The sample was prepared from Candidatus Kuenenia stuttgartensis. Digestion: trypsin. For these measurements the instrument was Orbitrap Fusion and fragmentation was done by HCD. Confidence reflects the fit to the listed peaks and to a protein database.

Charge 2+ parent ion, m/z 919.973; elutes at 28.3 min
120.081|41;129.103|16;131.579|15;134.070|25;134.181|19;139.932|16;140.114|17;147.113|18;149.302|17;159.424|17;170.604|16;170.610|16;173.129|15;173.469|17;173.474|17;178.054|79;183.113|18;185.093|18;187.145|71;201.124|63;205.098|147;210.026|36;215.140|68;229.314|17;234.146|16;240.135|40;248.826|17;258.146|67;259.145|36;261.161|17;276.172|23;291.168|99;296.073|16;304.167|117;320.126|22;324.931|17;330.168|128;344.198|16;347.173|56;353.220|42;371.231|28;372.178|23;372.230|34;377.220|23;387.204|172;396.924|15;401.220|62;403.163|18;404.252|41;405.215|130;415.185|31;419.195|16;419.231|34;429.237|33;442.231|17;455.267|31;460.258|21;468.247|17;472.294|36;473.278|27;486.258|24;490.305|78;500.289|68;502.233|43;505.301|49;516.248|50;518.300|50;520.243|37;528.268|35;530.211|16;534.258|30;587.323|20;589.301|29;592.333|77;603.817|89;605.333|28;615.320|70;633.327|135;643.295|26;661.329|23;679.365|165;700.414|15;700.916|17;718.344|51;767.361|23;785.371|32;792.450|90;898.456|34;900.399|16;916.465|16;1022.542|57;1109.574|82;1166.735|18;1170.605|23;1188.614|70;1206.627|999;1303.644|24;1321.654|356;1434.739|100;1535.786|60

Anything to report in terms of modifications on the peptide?
The answer is no.

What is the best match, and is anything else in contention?
FGVTLDPSTEISSTIGSK
Estimated confidence: 0.99
Close rivals: none in contention

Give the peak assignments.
{"imm. F": 120.081, "y1-H2O": 129.103, "y1": 147.113, "internal VT-CO": 173.129, "internal VT-H2O": 183.113, "internal PS": 185.093, "internal TL-CO": 187.145, "internal VT": 201.124, "b2": 205.098, "internal TL": 215.140, "y2": 234.146, "internal GVT-H2O": 240.135, "internal GVT": 258.146, "a3": 276.172, "y3": 291.168, "b3": 304.167, "internal TLD": 330.168, "internal GVTL": 371.231, "a4": 377.220, "b4-H2O": 387.204, "y4": 404.252, "b4": 405.215, "internal PSTE": 415.185, "internal VTLD": 429.237, "a5": 490.305, "b5-H2O": 500.289, "y5": 505.301, "b5": 518.300, "internal PSTEI": 528.268, "y6": 592.333, "y12 2+": 603.817, "a6": 605.333, "b6-H2O": 615.320, "b6": 633.327, "y13 2+": 661.329, "y7": 679.365, "y8": 792.450, "y10": 1022.542, "y11": 1109.574, "y12-H2O": 1188.614, "y12": 1206.627, "y13-H2O": 1303.644, "y13": 1321.654, "y14": 1434.739, "y15": 1535.786}

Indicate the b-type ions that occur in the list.
b2, b3, b4, b5 and b6.

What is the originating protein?
LL-diaminopimelate aminotransferase (dapC, Q1Q3U7, Kuenenia stuttgartiensis), residues 87 to 104.

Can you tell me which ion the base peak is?
Ion y12 is the peak at m/z 1206.627: the last 12 residues (PSTEISSTIGSK), charge 1+.